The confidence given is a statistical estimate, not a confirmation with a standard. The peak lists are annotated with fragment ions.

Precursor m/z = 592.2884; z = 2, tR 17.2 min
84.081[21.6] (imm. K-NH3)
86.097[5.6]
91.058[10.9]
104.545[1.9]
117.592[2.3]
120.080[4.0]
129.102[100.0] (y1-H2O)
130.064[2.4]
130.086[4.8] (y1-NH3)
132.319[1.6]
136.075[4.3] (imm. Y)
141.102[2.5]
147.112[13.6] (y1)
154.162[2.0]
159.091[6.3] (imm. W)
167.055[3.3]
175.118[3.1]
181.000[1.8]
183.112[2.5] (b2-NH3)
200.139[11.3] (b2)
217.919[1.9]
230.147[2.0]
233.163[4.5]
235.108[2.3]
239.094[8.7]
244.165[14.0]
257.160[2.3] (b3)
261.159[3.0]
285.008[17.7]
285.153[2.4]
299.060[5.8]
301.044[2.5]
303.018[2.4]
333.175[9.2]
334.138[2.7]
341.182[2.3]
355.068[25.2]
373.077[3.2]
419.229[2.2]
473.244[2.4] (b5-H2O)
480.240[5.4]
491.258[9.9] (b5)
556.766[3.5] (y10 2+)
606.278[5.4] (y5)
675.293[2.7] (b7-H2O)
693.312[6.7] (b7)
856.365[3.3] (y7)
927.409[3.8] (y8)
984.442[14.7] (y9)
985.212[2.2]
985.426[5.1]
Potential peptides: {"AKGAYSN[Deamidated]GTWK": "fairly high, 95%"}
Modified residues: deamidation on N7 | Monoisotopic mass: 1182.5669 Da | Intensity explained: 57% | Bonds covered: 8 of 10 | From protein: Putative nitrite oxidoreductase, membrane subunit (NITMOv2_0740, A0A0K2G877) | Order taken from the database: G8-W10

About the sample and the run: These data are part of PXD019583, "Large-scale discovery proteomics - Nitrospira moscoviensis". Derived from Nitrospira moscoviensis. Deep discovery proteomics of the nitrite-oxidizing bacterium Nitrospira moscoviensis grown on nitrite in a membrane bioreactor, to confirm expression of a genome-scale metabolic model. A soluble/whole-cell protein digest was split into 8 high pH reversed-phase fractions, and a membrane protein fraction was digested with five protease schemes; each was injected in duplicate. Experimental condition: run type: fraction series; strain: M-1; genome: NZ_CP011801.1; material: cells; medium: NOB mineral salts medium with nitrite; setting: membrane bioreactor, steady state; extract: soluble protein fraction, high pH reversed-phase fractionated; fraction: high pH fraction 3. The sample was digested using trypsin. Instrument: Q Exactive.